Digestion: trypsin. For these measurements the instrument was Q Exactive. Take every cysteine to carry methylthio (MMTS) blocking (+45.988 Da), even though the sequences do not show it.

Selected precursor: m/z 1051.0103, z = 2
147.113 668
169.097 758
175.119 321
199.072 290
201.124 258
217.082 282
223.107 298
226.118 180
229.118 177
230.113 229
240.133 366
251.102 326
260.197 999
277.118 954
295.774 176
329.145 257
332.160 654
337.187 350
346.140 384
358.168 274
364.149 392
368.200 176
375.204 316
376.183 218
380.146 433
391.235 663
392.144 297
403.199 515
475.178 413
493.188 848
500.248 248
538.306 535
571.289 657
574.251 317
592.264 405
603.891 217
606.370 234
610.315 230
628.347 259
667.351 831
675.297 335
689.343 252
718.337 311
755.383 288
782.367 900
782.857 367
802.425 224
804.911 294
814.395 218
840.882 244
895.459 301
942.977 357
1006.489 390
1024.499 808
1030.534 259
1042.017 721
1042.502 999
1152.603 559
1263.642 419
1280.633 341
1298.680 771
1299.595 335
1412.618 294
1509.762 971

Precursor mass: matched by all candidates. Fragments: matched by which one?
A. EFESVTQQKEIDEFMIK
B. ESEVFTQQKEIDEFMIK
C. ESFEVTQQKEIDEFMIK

The answer is ESFEVTQQKEIDEFMIK, option C. Matches (b and y ions) = 16 for A, 15 for B and 18 for C.

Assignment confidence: 0.99
Fragment matches: 147.113 -> y1 +K, 260.197 -> y2 +I, 391.235 -> y3 +M, 538.306 -> y4 +F, 667.351 -> y5 +E, 782.367 -> y6 +D, 895.459 -> y7 +I, 1024.499 -> y8 +E, 1152.603 -> y9 +K, 1280.633 -> y10 +Q, 1509.762 -> y12 +TQ, 755.383 -> y12^2+, 804.911 -> y13^2+ +V, 942.977 -> y15^2+ +FE, 217.082 -> b2 +ES, 364.149 -> b3 +F, 493.188 -> b4 +E, 592.264 -> b5 +V, 1006.489 -> y8-H2O, 1263.642 -> y10-NH3, 199.072 -> b2-H2O, 346.140 -> b3-H2O, 475.178 -> b4-H2O, 574.251 -> b5-H2O, 675.297 -> b6-H2O, 1042.017 -> precursor-H2O^2+, 1042.502 -> precursor-NH3^2+, 201.124 -> int(VT), 229.118 -> int(EV), 230.113 -> int(TQ), 277.118 -> int(FE), 392.144 -> int(DEF)